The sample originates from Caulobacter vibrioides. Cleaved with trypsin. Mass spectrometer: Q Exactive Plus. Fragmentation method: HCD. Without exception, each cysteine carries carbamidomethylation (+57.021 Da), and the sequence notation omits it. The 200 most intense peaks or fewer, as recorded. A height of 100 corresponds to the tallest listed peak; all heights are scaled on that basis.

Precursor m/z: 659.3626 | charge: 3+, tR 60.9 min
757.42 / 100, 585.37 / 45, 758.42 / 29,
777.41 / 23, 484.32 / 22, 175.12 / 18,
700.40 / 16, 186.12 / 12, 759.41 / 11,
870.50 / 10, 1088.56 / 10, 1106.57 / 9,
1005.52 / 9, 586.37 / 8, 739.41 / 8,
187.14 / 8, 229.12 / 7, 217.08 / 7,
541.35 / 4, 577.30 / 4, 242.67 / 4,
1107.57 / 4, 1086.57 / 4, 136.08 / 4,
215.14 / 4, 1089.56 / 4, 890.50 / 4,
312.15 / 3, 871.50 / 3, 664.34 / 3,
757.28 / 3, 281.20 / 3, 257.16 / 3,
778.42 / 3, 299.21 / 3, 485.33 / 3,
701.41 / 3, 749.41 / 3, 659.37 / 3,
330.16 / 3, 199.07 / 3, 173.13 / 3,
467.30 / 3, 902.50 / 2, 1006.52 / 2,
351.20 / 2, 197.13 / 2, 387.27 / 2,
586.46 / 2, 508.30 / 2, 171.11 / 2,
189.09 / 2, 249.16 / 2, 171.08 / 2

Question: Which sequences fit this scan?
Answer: GKIYDSIIDTIGDTPLVR, 99%

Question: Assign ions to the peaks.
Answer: imm. Y 136.08, internal-IG 171.11, y1 175.12, b2 186.12, internal-TI-CO 187.14, internal-DT-CO 189.09, internal-TI-H2O 197.13, internal-DT-H2O 199.07, internal-TI 215.14, internal-DT 217.08, internal-ID 229.12, y4²⁺ 242.67, y2-NH3 257.16, b3-H2O 281.20, b3 299.21, internal-IDT-H2O 312.15, internal-IDT 330.16, y3 387.27, y4-NH3 467.30, y4 484.32, y4+i 485.33, b5 577.30, y5 585.37, y5+i 586.37, y6 700.40, y7-H2O 739.41, y7 757.42, y7+i 758.42, b7 777.41, b7+i 778.42, y8 870.50, y8+i 871.50, b8 890.50, b9 1005.52, b9+i 1006.52, y10 1086.57, b10-H2O 1088.56, b10-H2O+i 1089.56, b10 1106.57, b10+i 1107.57

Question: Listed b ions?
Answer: b2, b3, b5, b7, b8, b9 and b10.

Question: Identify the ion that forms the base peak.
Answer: The peak at m/z 757.42 is assigned to y7, which represents the last 7 residues (GDTPLVR), charge 1+.